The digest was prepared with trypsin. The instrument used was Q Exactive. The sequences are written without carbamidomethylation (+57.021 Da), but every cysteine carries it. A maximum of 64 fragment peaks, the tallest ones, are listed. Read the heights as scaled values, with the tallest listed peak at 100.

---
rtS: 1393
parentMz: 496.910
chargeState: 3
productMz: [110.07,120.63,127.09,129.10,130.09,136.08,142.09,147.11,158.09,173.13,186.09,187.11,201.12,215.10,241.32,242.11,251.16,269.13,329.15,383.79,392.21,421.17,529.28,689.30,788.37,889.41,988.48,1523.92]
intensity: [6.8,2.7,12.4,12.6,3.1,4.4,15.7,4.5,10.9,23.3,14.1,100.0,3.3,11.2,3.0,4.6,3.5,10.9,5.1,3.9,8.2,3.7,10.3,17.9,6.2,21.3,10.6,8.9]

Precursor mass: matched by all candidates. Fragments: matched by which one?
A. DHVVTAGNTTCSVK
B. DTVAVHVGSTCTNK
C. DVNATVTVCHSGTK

C, peptide DVNATVTVCHSGTK. b and y ions matched: 1 for A, 1 for B and 9 for C.

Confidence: 99%
Annotated peaks: a2 = 187.11 | internal TV-CO = 173.13 | y8 = 889.41 | y6 = 689.30 | internal NA = 186.09 | y1-H2O = 129.10 | b2 = 215.10 | internal NA-CO = 158.09 | y9 = 988.48 | y5 = 529.28 | y4 = 392.21 | imm. H = 110.07 | y7 = 788.37 | b3 = 329.15 | y1 = 147.11 | internal TV = 201.12 | y1-NH3 = 130.09